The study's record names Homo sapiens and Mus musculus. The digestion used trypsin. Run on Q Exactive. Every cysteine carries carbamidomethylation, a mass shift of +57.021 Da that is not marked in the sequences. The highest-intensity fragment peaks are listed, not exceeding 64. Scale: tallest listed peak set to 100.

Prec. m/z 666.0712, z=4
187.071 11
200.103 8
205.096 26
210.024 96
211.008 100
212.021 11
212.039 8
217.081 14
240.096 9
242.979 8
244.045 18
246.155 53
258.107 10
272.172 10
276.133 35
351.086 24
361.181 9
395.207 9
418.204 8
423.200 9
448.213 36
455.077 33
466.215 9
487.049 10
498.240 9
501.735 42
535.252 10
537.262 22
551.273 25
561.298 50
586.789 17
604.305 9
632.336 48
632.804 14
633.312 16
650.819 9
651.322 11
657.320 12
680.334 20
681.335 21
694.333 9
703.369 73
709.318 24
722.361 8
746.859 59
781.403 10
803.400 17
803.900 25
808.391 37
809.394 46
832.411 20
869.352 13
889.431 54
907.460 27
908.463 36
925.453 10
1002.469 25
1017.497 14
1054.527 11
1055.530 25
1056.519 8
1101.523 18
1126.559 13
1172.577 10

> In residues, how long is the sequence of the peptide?
25 residues.

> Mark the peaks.
246.16 y2+ | 361.18 y3+ | 448.21 y4+ | 561.30 y5+ | 632.34 y6+ | 703.37 y7+ | 832.41 y8+ | 889.43 y9+ | 1017.50 y10+ | 466.22 b8++ | 1002.47 b9+ | 501.74 b9++ | 1101.52 b10+ | 551.27 b10++ | 1172.58 b11+ | 586.79 b11++ | 650.82 b12++ | 694.33 b13++ | 240.10 internal-GEA-H2O | 258.11 internal-GEA | 651.32 b12++ isotope

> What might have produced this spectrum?
CQNSKLEAAVAQSEQQGEAALSDAR (99%)
Apparently also in the isolation window: GFAFVQYVNER [z=2] - 205.10 b2+ | 276.13 b3+ | 418.20 y3+ | 423.20 b4+ | 680.33 y5+ | 808.39 y6+ | 907.46 y7+ | 1054.53 y8+